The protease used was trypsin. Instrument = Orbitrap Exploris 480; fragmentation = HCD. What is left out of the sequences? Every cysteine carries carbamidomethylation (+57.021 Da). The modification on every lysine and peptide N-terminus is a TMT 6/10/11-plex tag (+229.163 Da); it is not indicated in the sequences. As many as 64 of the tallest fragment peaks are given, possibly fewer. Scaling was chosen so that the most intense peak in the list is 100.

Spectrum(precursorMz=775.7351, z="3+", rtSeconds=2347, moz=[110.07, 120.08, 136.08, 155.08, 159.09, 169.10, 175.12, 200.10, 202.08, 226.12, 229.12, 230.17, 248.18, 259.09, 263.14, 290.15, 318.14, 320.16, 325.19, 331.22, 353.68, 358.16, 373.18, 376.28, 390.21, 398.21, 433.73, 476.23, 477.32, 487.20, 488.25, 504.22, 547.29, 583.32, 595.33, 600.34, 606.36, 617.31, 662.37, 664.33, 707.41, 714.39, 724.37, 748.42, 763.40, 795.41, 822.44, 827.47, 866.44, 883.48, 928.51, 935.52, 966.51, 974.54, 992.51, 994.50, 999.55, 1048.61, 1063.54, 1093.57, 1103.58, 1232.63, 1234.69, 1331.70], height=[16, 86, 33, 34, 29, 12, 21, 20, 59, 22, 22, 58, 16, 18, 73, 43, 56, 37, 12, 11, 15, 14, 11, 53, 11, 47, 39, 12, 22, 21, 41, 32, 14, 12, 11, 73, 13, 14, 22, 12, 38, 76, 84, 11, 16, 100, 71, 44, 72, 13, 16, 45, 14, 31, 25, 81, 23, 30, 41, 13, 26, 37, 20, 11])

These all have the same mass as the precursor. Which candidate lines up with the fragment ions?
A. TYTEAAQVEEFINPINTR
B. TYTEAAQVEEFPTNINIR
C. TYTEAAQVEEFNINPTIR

A (TYTEAAQVEEFINPINTR). For the b and y ions, the match counts are 16 for A, 13 for B and 14 for C.

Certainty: secure
Identified fragments: 120.08 imm F; 136.08 imm Y; 175.12 y1; 200.10 internal AQ; 229.12 internal VE; 230.17 intact tag; 259.09 internal EE; 325.19 internal INP; 331.22 b1; 358.16 internal VEE; 373.18 y3-NH3; 390.21 y3; 583.32 y5-NH3; 595.33 b3; 600.34 y5; 714.39 y6; 724.37 b4; 795.41 b5; 827.47 y7; 866.44 b6; 966.51 a7; 974.54 y8; 994.50 b7; 1093.57 b8; 1103.58 y9; 1232.63 y10; 1331.70 y11